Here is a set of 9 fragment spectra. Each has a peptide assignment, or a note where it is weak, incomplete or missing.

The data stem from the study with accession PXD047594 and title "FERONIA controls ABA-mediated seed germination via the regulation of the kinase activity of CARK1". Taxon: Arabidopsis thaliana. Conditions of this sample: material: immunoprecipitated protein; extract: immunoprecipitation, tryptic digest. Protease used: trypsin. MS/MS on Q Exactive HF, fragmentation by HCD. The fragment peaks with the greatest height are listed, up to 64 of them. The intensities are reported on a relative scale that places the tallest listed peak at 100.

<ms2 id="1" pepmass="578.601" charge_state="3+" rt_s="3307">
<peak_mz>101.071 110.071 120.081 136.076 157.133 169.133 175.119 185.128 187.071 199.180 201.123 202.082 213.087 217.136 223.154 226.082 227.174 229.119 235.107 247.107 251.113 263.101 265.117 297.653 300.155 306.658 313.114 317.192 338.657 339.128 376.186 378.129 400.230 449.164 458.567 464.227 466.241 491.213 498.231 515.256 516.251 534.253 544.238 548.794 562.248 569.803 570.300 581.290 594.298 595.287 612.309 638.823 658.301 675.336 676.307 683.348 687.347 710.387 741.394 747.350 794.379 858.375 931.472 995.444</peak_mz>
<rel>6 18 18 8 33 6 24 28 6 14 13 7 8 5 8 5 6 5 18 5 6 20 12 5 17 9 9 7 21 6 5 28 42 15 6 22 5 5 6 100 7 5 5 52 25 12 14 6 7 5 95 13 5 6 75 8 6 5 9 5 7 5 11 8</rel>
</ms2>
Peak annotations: 175.119 y1 +R, 317.192 y3 +AA, 464.227 y4 +M[Oxidation], 676.307 y6 +PD, 338.657 y6^2+, 747.350 y7 +A, 185.128 b2 +IA, 300.155 b3 +D, 562.248 b5 +FD, 675.336 b6 +L, 400.230 y4-64, 515.256 y5-64, 612.309 y6-64, 658.301 y6-18, 306.658 y6-64^2+, 683.348 y7-64, 858.375 y8-17, 544.238 b5-18, 157.133 a2, 534.253 a5, 313.114 int(SN[Ammonia-loss]Q), 376.186 int(FDL), 378.129 int(DFD), 449.164 int(ADFD), 491.213 int(DFDL), 101.071 imm. Q, 120.081 imm. F
Interpretation: IADFDLSN[Ammonia-loss]QAPDM[Oxidation]AAR (35%) or IADFDLSNQ[Ammonia-loss]APDM[Oxidation]AAR (35%)
The peaks do not settle the modification site.

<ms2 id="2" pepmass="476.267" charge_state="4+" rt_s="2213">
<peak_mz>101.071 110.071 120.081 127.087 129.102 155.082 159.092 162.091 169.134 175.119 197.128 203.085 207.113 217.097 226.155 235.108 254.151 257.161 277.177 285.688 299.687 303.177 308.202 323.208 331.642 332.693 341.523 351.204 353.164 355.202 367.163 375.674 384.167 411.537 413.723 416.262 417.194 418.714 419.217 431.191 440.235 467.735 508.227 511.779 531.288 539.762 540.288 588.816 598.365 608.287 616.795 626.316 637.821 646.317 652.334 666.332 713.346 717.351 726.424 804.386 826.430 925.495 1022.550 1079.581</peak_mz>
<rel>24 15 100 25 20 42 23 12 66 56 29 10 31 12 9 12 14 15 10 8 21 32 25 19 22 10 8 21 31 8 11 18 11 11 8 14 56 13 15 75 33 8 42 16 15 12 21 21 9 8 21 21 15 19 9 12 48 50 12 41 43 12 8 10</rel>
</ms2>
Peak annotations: 175.119 y1 +R, 303.177 y2 +Q, 440.235 y3 +H, 626.316 y4 +W, 713.346 y5 +S, 826.430 y6 +L, 413.723 y6^2+, 925.495 y7 +V, 1022.550 y8 +P, 511.779 y8^2+, 341.523 y8^3+, 1079.581 y9 +G, 540.288 y9^2+, 588.816 y10^2+ +P, 598.365 b6, 299.687 b6^2+, 726.424 b7 +Q, 531.288 y9-18^2+, 355.202 b7-17^2+, 254.151 int(GPV), 351.204 int(PGPV), 101.071 imm. Q, 110.071 imm. H, 159.092 imm. W
Interpretation: KGVK[Carbamidomethyl]GAQPGPVLSWHQR (55%) or K[Carbamidomethyl]GVKGAQPGPVLSWHQR (10%)
The peaks do not settle the modification site.

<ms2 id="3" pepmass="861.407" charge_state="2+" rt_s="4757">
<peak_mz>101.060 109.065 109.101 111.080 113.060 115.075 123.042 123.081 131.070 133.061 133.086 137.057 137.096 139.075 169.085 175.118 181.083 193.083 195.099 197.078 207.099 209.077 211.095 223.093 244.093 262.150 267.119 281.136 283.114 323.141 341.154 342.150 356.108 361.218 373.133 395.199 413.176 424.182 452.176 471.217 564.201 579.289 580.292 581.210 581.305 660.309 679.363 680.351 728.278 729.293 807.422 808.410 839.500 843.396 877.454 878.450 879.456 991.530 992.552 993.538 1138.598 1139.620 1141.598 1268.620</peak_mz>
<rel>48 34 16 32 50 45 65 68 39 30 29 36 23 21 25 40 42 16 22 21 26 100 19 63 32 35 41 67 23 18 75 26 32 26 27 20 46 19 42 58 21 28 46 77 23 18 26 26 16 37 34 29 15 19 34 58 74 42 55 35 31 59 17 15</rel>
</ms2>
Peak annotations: 175.118 y1 +R, 262.150 y2 +S, 361.218 y3 +V, 579.289 y5 +SM, 991.530 y9, 1138.598 y10 +F, 395.199 y7-18^2+
Interpretation: QPDNEFLAQ[Deamidated]VSMVSR (80%)

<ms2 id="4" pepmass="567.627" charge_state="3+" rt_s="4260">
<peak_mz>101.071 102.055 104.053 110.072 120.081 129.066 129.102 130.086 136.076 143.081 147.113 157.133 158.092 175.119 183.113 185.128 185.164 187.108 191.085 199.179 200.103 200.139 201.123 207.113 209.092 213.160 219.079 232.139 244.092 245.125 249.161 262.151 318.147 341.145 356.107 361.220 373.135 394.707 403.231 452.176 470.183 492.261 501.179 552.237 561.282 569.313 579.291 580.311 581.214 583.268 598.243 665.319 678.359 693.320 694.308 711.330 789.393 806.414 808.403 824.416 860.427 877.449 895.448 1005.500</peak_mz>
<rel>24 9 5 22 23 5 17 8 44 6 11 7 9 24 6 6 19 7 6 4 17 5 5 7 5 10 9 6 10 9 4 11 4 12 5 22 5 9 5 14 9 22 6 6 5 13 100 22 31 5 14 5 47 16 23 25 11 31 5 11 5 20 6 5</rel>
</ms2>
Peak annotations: 175.119 y1 +R, 262.151 y2 +S, 361.220 y3 +V, 492.261 y4 +M, 579.291 y5 +S, 678.359 y6 +V, 806.414 y7 +Q, 877.449 y8 +A, 341.145 b3 +QPD, 598.243 b5 +QE, 711.330 b6 +L, 824.416 b7 +L, 895.448 b8 +A, 158.092 y1-17, 245.125 y2-17, 561.282 y5-18, 789.393 y7-17, 394.707 y7-18^2+, 860.427 y8-17, 209.092 b2-17, 452.176 b4-17, 581.214 b5-17, 693.320 b6-18, 694.308 b6-17, 1005.500 b9-18, 101.071 a1, 157.133 int(LA-28), 185.128 int(LA), 187.108 int(VS), 191.085 int(SM-28), 200.103 int(AQ), 219.079 int(SM), 244.092 int(DQ), 318.147 int(VSM), 373.135 int(DQE), 583.268 int(PDQEL), 102.055 imm. E, 104.053 imm. M
Interpretation: QPDQELLAQVSMVSR (75%)

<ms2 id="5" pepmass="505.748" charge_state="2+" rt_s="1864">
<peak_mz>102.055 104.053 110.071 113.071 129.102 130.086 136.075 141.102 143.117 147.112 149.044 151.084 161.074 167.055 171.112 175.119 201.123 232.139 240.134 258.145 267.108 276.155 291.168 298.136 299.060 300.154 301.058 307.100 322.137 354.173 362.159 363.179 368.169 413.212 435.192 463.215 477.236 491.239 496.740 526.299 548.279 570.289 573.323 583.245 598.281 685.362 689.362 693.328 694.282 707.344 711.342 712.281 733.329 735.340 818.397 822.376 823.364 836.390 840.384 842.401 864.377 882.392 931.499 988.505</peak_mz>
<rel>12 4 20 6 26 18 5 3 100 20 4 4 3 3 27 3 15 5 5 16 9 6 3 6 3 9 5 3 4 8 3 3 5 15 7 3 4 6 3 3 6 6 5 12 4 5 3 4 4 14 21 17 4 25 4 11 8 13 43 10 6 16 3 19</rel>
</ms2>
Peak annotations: 147.112 y1 +K, 276.155 y2 +E, 413.212 y3 +H, 526.299 y4 +L, 689.362 y5 +Y, 840.384 y6 +E[Cation:Na], 477.236 y7^2+ +L, 171.112 b2 +GL, 322.137 b3 +E[Cation:Na], 598.281 b5 +YL, 735.340 b6 +H, 368.169 b6^2+, 864.377 b7 +E, 129.102 y1-18, 130.086 y1-17, 258.145 y2-18, 822.376 y6-18, 823.364 y6-17, 143.117 a2, 570.289 a5, 707.344 a6, 836.390 a7, 496.740 precursor-18^2+, 267.108 int(HE), 102.055 imm. E, 110.071 imm. H, 136.075 imm. Y
Interpretation: GLEYLHEK, carrying a sodium ion in place of a proton (+21.982 Da) at an undetermined site (90%)

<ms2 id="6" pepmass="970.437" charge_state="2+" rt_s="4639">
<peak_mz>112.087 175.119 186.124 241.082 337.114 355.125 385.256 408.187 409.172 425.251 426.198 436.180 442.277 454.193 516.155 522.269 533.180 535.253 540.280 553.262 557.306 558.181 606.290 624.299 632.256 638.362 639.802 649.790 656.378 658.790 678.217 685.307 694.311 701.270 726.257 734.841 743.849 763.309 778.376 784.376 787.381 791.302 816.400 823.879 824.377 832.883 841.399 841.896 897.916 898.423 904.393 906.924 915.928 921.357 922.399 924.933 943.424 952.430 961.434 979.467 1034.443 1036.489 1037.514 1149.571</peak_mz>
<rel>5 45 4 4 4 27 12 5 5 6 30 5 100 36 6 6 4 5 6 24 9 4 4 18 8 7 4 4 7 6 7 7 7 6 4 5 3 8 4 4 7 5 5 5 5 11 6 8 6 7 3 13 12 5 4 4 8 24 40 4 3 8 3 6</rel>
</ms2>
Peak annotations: 175.119 y1 +R, 385.256 y3 +PL, 442.277 y4 +G, 557.306 y5 +D, 656.378 y6 +V, 816.400 y7 +C[Carbamidomethyl], 979.467 y8 +Y, 1036.489 y9 +G, 904.393 b8, 425.251 y4-17, 540.280 y5-17, 638.362 y6-18, 112.087 imm. R-17
Interpretation: HDNVTALMGYC[Carbamidomethyl]VDGPLR with a sodium ion in place of a proton (+21.982 Da) (unlocalised) (85%) or HDNVTAMLGYC[Carbamidomethyl]VDGPLR with a sodium ion in place of a proton (+21.982 Da) (unlocalised) (5%)
These differ by one swap of neighbours.

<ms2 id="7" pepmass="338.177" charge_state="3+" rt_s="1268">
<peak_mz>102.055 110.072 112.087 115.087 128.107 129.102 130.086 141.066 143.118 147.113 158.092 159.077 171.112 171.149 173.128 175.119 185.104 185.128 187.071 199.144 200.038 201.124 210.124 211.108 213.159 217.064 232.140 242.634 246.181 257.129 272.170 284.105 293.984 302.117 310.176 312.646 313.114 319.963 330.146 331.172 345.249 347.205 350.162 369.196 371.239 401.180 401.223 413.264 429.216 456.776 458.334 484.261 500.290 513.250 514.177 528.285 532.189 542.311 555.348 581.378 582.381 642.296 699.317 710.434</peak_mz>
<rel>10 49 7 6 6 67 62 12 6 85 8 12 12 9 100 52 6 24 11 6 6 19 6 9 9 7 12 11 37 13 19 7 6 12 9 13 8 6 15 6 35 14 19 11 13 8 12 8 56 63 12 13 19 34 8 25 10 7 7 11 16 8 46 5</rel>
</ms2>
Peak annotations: 175.119 y1 +R, 232.140 y2 +G, 369.196 y3 +H, 185.104 y3^2+, 513.250 y5 +GS, 257.129 y5^2+, 642.296 y6 +E, 699.317 y7 +G, 350.162 y7^2+, 201.124 b2 +SL, 158.092 y1-17, 312.646 y6-18^2+, 173.128 a2, 102.055 imm. E, 110.072 imm. H, 112.087 imm. R-17
Interpretation: SLIGEGSHGR (75%)

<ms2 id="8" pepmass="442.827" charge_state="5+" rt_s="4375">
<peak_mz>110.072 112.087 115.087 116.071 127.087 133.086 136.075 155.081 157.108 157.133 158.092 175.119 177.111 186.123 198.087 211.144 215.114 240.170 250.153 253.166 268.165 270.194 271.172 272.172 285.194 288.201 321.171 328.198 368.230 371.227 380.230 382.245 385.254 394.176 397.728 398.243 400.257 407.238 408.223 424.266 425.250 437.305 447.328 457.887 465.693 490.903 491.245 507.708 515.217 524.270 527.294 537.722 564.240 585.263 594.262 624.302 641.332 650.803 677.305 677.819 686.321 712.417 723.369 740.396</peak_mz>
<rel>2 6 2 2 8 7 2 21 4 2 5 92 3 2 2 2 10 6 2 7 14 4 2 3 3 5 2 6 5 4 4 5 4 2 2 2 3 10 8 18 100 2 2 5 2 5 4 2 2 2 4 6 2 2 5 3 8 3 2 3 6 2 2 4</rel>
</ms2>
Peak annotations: 175.119 y1 +R, 288.201 y2 +L, 385.254 y3 +P, 537.722 y9^2+, 594.262 y10^2+ +L, 650.803 y11^2+ +L, 686.321 y12^2+ +A, 270.194 b2 +LR, 527.294 b4 +QE, 641.332 b5 +N, 321.171 b5^2+, 740.396 b6 +V, 157.108 y1-18, 158.092 y1-17, 271.172 y2-17, 368.230 y3-17, 424.266 y4-18, 425.250 y4-17, 585.263 y10-18^2+, 677.819 y12-17^2+, 253.166 b2-17, 127.087 b2-17^2+, 624.302 b5-17, 723.369 b6-17, 155.081 int(GP), 211.144 int(PL), 268.165 int(GPL), 112.087 imm. R-17, 136.075 imm. Y
Interpretation: LRQENVVALLGYC[Carbamidomethyl]VDGPLR, carrying a calcium ion in place of two protons (+37.947 Da) at an undetermined site (90%)

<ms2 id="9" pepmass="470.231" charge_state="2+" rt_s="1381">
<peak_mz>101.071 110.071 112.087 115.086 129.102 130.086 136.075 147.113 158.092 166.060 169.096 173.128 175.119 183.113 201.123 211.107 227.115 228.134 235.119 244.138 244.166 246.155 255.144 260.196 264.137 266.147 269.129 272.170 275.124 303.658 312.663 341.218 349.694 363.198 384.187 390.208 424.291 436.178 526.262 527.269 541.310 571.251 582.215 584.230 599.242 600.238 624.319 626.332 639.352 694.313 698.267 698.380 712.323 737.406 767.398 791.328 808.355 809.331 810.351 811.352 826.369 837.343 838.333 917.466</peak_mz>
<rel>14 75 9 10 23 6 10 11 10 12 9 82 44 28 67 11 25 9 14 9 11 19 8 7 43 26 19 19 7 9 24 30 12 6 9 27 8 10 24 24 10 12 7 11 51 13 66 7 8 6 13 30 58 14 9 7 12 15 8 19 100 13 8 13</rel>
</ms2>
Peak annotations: 147.113 y1 +K, 244.166 y2 +P, 341.218 y3 +P, 712.323 y6 +GE[Cation:Na]Y, 826.369 y7 +N, 228.134 b2 +LN, 436.178 b4 +GE[Cation:Na], 599.242 b5 +Y, 129.102 y1-18, 130.086 y1-17, 694.313 y6-18, 808.355 y7-18, 211.107 b2-17, 582.215 b5-17, 571.251 a5, 136.075 imm. Y
Interpretation: LNGEYPPK and a sodium ion in place of a proton (+21.982 Da), position not fixed by the fragments (90%)
Protein: Receptor-like cytoplasmic kinase 1 (CARK1, Q9LUT0)